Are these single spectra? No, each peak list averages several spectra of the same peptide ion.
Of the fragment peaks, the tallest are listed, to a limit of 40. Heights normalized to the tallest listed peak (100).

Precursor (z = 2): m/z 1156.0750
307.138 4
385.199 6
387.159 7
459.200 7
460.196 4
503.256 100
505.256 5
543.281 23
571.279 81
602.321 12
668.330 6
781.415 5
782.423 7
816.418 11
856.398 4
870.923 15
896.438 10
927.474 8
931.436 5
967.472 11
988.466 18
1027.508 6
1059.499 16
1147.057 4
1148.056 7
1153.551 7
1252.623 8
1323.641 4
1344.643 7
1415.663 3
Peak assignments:
307.138	y_2
385.199	internal-AEAL
387.159	b_3
503.256	y_4
543.281	a_5
571.279	b_5
602.321	y_5
668.330	b_6
781.415	b_7
816.418	y_7
870.923	y_16^2+
896.438	b_8
927.474	y_17^2+
931.436	y_8
967.472	b_9
988.466	y_9
1027.508	y_19^2+
1059.499	y_10
1147.057	parent-18^2+
1153.551	b_10
1252.623	b_11
1323.641	b_12
1344.643	y_12
1415.663	y_13
Best match: WAEALPLDAWVAGDDVVPVC(+57.02)K
Match probability: 99%
Next best: none found
Calculated mass: 2310.1355 Da | Cleavages seen: 16 of 20 | Stretches of unproven order: W1-A2, D15-V16, P18-V19, C20-K21

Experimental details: The sample analysed here came from Zea mays. Precursor fragmentation: CID.